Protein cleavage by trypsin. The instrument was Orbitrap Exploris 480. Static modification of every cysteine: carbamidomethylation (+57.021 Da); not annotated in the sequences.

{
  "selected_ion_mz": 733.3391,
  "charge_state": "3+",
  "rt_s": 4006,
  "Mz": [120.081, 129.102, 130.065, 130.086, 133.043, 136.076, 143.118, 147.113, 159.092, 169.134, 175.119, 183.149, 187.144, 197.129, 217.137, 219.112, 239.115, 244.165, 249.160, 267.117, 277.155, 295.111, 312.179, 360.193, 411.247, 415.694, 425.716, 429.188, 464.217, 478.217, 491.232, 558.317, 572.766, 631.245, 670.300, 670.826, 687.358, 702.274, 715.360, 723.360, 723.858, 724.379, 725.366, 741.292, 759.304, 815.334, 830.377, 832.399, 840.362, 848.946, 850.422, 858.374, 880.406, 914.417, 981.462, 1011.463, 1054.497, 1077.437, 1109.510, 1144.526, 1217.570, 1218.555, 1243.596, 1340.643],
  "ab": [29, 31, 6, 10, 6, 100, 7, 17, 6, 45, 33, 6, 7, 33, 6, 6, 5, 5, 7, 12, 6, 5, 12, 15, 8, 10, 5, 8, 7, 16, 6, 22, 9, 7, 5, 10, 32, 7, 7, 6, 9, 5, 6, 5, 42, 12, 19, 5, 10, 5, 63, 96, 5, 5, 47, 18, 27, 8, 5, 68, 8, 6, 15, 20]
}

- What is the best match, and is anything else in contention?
  AGYHSDAGVPVYMYEFVHR
Match probability: 99%

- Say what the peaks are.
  {"y1+": 175.119, "y2+": 312.179, "y3+": 411.247, "y4+": 558.317, "y5+": 687.358, "y6+": 850.422, "y6++": 425.716, "y7+": 981.462, "y7++": 491.232, "y8+": 1144.526, "y8++": 572.766, "y9+": 1243.596, "y10+": 1340.643, "y10++": 670.826, "b4+": 429.188, "b6+": 631.245, "b8+": 759.304, "b9+": 858.374, "b10++": 478.217, "b11+": 1054.497, "b12+": 1217.570, "b8-H2O+": 741.292, "b9-H2O+": 840.362, "a9+": 830.377, "int(VP-CO)": 169.134, "int(VP)": 197.129, "int(YM-CO)": 267.117, "int(YM)": 295.111, "int(PVY)": 360.193, "imm. F": 120.081, "imm. Y": 136.076}

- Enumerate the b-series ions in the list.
  b4, b6, b8, b9, b10, b11 and b12.

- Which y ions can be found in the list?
  y1, y2, y3, y4, y5, y6, y7, y8, y9 and y10.

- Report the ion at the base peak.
  That's imm. Y at m/z 136.076, in other words the immonium ion of tyrosine.

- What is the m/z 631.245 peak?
  m/z 631.245 represents b6+, namely the first 6 residues (AGYHSD), charge 1+.